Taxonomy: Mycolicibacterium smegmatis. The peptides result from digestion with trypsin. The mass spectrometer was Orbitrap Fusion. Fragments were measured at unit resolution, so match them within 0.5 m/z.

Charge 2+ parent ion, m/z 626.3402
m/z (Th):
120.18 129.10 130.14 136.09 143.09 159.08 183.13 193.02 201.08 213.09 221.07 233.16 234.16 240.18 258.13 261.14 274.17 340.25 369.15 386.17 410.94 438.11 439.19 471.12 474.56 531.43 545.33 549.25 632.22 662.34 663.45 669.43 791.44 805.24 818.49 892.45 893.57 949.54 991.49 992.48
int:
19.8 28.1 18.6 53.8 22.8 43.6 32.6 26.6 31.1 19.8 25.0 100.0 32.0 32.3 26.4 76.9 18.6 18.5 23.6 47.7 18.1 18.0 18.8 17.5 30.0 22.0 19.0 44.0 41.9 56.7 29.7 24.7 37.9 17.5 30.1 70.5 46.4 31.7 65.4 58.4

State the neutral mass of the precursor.
1250.666 Da, obtained as 2 × (m/z − 1.00728).

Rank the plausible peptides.
1. FIVTEIYPGGR (confident)

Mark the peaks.
y4	386.17
y5	549.25
y6	662.34
y7	791.44
y8	892.45
y9	991.49
b2	261.14
y4-NH3	369.15
a2	233.16
Imm-Y	136.09
y6 iso1	663.45
y8 iso1	893.57

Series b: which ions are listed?
b2.

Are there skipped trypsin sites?
None present.